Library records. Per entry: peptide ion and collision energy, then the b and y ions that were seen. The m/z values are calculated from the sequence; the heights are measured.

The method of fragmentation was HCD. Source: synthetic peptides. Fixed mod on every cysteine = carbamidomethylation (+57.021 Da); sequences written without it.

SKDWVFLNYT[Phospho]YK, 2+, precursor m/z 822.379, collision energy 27
147.113 : 23 y1
216.134 : 80 b2
310.176 : 32 y2
331.161 : 58 b3
517.241 : 42 b4
616.309 : 70 b5
654.253 : 8 y4
763.377 : 21 b6
768.296 : 31 y5
876.461 : 23 b7
881.380 : 35 y6
990.504 : 8 b8
1028.449 : 100 y7
1127.517 : 42 y8
1153.568 : 11 b9
1313.597 : 34 y9
1428.624 : 43 y10

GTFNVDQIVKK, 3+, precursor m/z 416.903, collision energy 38
147.113 : 62 y1
159.076 : 42 b2
187.642 : 2 y3++
275.208 : 100 y2
308.213 : 2 y5++
365.727 : 8 y6++
374.276 : 69 y3
415.261 : 6 y7++
420.188 : 2 b4
472.282 : 5 y8++
487.360 : 33 y4
615.419 : 25 y5
730.446 : 63 y6
829.514 : 19 y7
943.557 : 9 y8

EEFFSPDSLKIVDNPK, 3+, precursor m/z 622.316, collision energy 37
147.113 : 56 y1
244.166 : 79 y2
259.092 : 47 b2
358.208 : 46 y3
406.161 : 5 b3
407.245 : 4 y7++
473.235 : 21 y4
507.303 : 13 y9++
564.817 : 13 y10++
572.304 : 48 y5
613.343 : 100 y11++
656.859 : 74 y12++
685.388 : 52 y6
730.393 : 10 y13++
813.483 : 51 y7
926.567 : 11 y8
1013.599 : 19 y9
1128.626 : 15 y10
1225.679 : 18 y11
1312.711 : 6 y12

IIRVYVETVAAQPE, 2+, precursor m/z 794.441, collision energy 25
148.060 : 2 y1
245.113 : 100 y2
373.172 : 4 y3
487.787 : 5 b8++
515.246 : 1 y5
537.321 : 10 b9++
572.840 : 20 b10++
608.358 : 6 b11++
744.477 : 3 b6
873.519 : 3 b7
974.567 : 5 b8
1073.635 : 10 b9
1144.672 : 8 b10
1215.710 : 12 b11
1343.768 : 51 b12

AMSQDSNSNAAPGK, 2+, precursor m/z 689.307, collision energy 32
147.113 : 4 y1
203.085 : 14 b2
204.134 : 9 y2
290.117 : 4 b3
301.187 : 100 y3
372.224 : 17 y4
443.261 : 5 y5
533.202 : 2 b5
544.752 : 2 y11++
557.304 : 4 y6
588.268 : 2 y12++
644.336 : 7 y7
758.379 : 6 y8
845.411 : 17 y9
960.438 : 28 y10
1006.389 : 3 b10
1077.427 : 2 b11
1088.497 : 5 y11
1175.529 : 15 y12

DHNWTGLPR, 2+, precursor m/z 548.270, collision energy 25
175.119 : 6 y1
253.093 : 96 b2
272.172 : 21 y2
367.136 : 31 b3
385.256 : 2 y3
442.277 : 22 y4
490.757 : 37 y8++
543.325 : 42 y5
553.215 : 14 b4
654.263 : 4 b5
711.284 : 2 b6
729.404 : 52 y6
824.369 : 11 b7
843.447 : 100 y7